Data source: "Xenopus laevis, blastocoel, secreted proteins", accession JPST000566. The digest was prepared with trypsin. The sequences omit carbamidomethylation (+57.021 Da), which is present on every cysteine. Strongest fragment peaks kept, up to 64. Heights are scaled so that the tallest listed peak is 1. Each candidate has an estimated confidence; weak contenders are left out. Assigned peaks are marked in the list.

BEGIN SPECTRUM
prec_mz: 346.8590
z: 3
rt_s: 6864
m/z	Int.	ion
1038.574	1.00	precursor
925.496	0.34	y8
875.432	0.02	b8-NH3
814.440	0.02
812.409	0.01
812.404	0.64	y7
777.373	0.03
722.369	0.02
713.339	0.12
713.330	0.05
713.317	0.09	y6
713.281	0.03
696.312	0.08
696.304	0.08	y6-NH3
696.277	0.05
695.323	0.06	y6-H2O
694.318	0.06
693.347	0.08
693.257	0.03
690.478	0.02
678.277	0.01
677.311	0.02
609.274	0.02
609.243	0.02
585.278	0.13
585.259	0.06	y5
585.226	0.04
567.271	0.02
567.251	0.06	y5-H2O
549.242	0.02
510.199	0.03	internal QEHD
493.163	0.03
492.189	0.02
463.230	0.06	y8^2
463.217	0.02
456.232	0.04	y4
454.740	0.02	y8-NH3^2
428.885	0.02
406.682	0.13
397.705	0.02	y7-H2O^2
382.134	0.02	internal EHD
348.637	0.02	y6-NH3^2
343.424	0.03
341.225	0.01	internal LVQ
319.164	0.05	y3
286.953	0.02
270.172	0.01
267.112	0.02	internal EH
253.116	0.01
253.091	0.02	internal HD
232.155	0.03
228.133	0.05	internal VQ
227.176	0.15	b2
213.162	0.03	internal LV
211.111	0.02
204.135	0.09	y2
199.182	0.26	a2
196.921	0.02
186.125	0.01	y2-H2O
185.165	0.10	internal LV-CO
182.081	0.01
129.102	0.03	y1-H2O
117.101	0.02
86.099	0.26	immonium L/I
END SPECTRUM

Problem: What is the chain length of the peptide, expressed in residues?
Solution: 9 residues.

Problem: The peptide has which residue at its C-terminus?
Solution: The residue is lysine (K).

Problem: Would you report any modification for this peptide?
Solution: Modifications to report: none.

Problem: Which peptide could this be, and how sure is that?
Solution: ILVQEHDGK, near certain, 99%

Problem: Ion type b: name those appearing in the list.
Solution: b2.

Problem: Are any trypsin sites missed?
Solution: Zero missed sites.

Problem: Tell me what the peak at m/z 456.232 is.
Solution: m/z 456.232 is identified as y4, representing the last 4 residues (HDGK), charge 1+.